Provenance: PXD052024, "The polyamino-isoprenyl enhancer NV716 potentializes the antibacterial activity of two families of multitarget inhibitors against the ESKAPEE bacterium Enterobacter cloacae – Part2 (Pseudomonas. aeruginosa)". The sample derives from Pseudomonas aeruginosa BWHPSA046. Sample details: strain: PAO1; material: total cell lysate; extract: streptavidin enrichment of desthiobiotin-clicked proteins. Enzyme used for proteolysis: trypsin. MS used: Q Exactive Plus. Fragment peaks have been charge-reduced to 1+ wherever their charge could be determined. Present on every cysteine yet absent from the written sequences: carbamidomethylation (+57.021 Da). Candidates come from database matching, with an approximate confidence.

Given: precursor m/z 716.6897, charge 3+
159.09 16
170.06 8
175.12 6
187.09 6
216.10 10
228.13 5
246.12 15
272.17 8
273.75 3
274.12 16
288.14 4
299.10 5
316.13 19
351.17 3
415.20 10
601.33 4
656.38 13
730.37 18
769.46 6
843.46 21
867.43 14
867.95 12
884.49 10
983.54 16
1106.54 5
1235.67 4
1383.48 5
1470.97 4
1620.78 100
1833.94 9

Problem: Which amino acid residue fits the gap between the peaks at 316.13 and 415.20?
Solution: The two peaks differ by 99.07; this matches valine (V), residue mass 99.07.

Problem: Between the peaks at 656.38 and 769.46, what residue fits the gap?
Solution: The interval measures 113.08 and matches leucine or isoleucine (L/I), residue mass 113.08.

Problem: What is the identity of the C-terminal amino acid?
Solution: Arginine, symbol R.

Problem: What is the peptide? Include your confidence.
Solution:
#1 WEVLPCEGGHVDLPVTSPR [secure, 99%]

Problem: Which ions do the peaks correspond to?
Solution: y1 = 175.12 | y2 = 272.17 | y6 = 656.38 | y7 = 769.46 | y8 = 884.49 | y15 = 1620.78 | y16^2 = 867.43 | b2 = 316.13 | b3 = 415.20 | a2 = 288.14 | imm. W = 159.09

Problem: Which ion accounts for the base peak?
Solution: You are looking at y15 at m/z 1620.78, which corresponds to the last 15 residues (PCEGGHVDLPVTSPR), charge 1+.

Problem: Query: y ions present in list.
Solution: y1, y2, y6, y7, y8, y15 and y16.

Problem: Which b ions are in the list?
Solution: b2 and b3.